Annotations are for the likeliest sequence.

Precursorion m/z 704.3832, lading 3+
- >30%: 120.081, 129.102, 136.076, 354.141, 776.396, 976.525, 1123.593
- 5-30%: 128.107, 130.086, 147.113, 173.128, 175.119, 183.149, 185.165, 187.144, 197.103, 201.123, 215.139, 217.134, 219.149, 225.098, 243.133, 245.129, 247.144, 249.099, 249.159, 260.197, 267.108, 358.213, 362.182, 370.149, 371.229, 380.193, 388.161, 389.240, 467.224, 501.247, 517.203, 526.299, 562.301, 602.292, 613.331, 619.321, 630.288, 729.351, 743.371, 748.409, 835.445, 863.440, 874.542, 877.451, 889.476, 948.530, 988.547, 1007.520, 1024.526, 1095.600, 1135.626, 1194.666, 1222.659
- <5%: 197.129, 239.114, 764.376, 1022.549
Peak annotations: 147.113: y1 +K | 389.240: y3 +E[Methyl]V | 526.299: y4 +H | 613.331: y5 +S | 776.396: y6 +Y | 889.476: y7 +I | 988.547: y8 +V | 201.123: b2 +VT | 619.321: b5 +FDR | 863.440: b7 +PF | 976.525: b8 +L | 1123.593: b9 +F | 562.301: b9++ | 1222.659: b10 +V | 129.102: y1-H2O | 130.086: y1-NH3 | 371.229: y3-H2O | 602.292: b5-NH3 | 173.128: a2 | 835.445: a7 | 948.530: a8 | 1095.600: a9 | 1194.666: a10 | 197.103: SH-CO internal | 215.139: E[Methyl]V-CO internal | 217.134: PF-CO internal | 219.149: FV-CO internal | 225.098: SH internal | 243.133: E[Methyl]V internal | 245.129: PF internal | 247.144: FV internal | 358.213: PFL internal | 362.182: HE[Methyl]V-H2O internal | 370.149: YSH-H2O internal | 380.193: HE[Methyl]V internal | 388.161: YSH internal | 467.224: SHE[Methyl]V internal | 501.247: IYSH internal | 120.081: imm. F | 136.076: imm. Y
Candidate: VTFDRPFLFVIYSHE[Methyl]VK
P(correct): 0.65
Runners-up: something else [0.35]
Neutral mass: 2110.128 Da

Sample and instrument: Proteins were digested with trypsin. Analysis was carried out on Q Exactive.